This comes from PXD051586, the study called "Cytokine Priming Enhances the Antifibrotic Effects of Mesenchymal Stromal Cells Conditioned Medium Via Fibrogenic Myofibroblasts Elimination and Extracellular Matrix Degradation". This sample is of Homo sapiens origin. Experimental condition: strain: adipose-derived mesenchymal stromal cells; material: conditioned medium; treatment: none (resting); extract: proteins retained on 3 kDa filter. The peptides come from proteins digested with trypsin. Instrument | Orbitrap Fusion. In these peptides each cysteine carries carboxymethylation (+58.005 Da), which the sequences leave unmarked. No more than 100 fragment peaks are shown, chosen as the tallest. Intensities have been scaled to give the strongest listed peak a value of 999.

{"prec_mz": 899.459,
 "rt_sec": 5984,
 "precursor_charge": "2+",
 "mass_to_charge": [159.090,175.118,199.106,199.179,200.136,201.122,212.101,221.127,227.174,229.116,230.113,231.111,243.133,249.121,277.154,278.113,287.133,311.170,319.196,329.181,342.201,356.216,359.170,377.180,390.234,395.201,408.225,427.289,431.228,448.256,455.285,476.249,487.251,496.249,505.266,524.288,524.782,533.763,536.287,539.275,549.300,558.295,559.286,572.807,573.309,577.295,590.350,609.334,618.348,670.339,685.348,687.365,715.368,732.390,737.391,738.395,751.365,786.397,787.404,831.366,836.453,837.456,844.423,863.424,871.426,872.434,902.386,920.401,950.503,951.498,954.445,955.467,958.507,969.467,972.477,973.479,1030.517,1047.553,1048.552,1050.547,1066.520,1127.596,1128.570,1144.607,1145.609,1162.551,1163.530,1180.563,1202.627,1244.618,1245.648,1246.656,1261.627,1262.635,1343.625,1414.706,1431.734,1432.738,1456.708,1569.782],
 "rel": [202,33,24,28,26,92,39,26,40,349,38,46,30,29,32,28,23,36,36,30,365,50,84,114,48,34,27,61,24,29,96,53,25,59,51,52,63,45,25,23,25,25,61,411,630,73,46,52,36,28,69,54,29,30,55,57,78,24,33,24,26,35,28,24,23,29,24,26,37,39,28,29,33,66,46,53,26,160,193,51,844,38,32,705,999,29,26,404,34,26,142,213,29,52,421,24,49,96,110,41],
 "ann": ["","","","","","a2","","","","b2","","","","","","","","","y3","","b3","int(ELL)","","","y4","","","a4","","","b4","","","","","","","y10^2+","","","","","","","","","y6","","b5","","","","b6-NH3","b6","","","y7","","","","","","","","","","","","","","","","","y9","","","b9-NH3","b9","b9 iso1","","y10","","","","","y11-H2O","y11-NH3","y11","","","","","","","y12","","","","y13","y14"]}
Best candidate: VELLYNPAFCSLATAK - 99%
Molecular formula: C82H128N18O25S
Calculated monoisotopic mass: 1796.9019 Da
Matched intensity: 38%
Bonds covered: 10 of 15
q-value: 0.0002
Source protein: Complement C3 (C3, Q2UVX4)
Location: 863-878
Precursor neutral mass: 1796.903 Da
Order taken from the database: V1-E2, A8-F9, S11-L12, T14-K16
Likely interfering peptide: FTQVTPTSLSAQWTPPNVQLTGYR, charge 3, m/z 898.13; its peaks: y1 175.118, b2 249.121, b3 377.180, y3 395.201, b4 476.249, y4 496.249, b5 577.295, y5 609.334, y6 737.391, y8 950.503, y10 1144.607, y11 1245.648, y12 1431.734